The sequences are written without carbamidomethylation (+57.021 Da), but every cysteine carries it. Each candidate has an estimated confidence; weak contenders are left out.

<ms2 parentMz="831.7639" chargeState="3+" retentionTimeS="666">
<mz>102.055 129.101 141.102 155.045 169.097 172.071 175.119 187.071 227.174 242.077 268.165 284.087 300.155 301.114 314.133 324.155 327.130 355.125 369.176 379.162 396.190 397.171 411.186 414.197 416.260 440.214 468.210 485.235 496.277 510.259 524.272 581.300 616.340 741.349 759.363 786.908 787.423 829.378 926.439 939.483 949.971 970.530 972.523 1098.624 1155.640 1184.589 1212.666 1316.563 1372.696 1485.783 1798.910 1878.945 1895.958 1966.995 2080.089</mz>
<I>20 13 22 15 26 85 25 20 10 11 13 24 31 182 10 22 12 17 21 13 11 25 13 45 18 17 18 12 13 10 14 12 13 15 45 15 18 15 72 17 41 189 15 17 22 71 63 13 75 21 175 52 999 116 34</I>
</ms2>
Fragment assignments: y1 +R at 175.119, y3 +LQ at 416.260, y5 +AE at 616.340, y9 at 970.530, y10 +K at 1098.624, y11 +G at 1155.640, y12 +G at 1212.666, y13 +C at 1372.696, y14 +L at 1485.783, y15++ +S at 786.908, y17 +PE at 1798.910, y18 +P at 1895.958, y19 +A at 1966.995, y20 +L at 2080.089, b2 +NG at 172.071, b3 +E at 301.114, b4 +I at 414.197, y18-NH3 at 1878.945, b2-NH3 at 155.045, b3-NH3 at 284.087, b4-H2O at 396.190, b4-NH3 at 397.171, b5-NH3 at 510.259, int AP-CO at 141.102, int AP at 169.097, int GE at 187.071, int IL at 227.174, int GEI at 300.155, int PES at 314.133, int PPE at 324.155, int PPES at 411.186, int PPESL at 524.272, imm(E) at 102.055
Call: NGEILAPPESLCGGKPSGIAELQR, confident
Calculated mass: 2492.2693 Da
Share of listed intensity explained: 83%
Bond coverage: 16 of 23
Precursor neutral mass: 2492.270 Da
Residues the ladder does not order: N1-G2, P8-E9, P16-I19, A20-E21, L22-Q23

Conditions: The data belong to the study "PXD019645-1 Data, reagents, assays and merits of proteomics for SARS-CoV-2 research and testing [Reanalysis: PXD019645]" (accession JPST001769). Cleaved with trypsin. Data acquired on Orbitrap Fusion Lumos.